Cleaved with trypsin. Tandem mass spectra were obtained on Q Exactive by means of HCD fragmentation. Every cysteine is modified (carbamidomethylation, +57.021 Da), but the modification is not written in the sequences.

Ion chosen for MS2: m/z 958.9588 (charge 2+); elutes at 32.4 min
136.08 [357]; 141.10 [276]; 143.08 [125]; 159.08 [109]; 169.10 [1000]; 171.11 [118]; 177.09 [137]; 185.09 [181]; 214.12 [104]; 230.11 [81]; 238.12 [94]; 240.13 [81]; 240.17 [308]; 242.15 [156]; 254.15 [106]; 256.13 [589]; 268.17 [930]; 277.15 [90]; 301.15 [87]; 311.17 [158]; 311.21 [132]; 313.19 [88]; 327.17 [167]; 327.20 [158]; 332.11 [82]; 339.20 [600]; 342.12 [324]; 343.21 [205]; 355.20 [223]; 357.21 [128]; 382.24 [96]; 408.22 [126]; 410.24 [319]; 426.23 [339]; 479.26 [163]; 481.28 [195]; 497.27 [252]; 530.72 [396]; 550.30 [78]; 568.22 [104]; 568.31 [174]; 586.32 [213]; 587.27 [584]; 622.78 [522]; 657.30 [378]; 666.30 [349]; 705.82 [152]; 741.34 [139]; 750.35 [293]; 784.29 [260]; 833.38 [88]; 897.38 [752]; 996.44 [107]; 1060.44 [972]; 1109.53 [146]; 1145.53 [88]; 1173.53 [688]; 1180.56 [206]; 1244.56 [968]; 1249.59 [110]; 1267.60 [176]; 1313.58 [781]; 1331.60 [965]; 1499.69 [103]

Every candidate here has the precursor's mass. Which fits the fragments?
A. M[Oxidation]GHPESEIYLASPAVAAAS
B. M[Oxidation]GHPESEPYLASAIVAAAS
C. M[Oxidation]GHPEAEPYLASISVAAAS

A
Ion matches (b and y): 16 for A, 6 for B and 5 for C.

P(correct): 0.90
Competing matches: MGH[Oxidation]PESEIYLASPAVAAAS - 0.10
Annotation, assuming the first: y2 at 177.09, y7 at 586.32, b3 at 342.12, b5 at 568.22, b7 at 784.29, b8 at 897.38, b9 at 1060.44, b9²⁺ at 530.72, b10 at 1173.53, b10²⁺ at 587.27, b11 at 1244.56, b11²⁺ at 622.78, b12 at 1331.60, b12²⁺ at 666.30, b14 at 1499.69, b14²⁺ at 750.35, y2-H2O at 159.08, y3-H2O at 230.11, y4-H2O at 301.15, y7-H2O at 568.31, b8-CH4SO at 833.38, b9-CH4SO at 996.44, b10-CH4SO at 1109.53, b11-CH4SO at 1180.56, b12-CH4SO at 1267.60, b12-H2O at 1313.58, b12-H2O²⁺ at 657.30, b13-H2O²⁺ at 705.82, b14-H2O²⁺ at 741.34, a10 at 1145.53, PA-CO internal at 141.10, AA internal at 143.08, PA internal at 169.10, AV internal at 171.11, SP internal at 185.09, AAA internal at 214.12, ASP-H2O internal at 238.12, AVA internal at 242.15, ASP internal at 256.13, PAV internal at 268.17, IY internal at 277.15, AVAA internal at 313.19, ASPA internal at 327.17, PAVA internal at 339.20, SPAV internal at 355.20, PAVAA internal at 410.24, PAVAAA internal at 481.28, imm Y at 136.08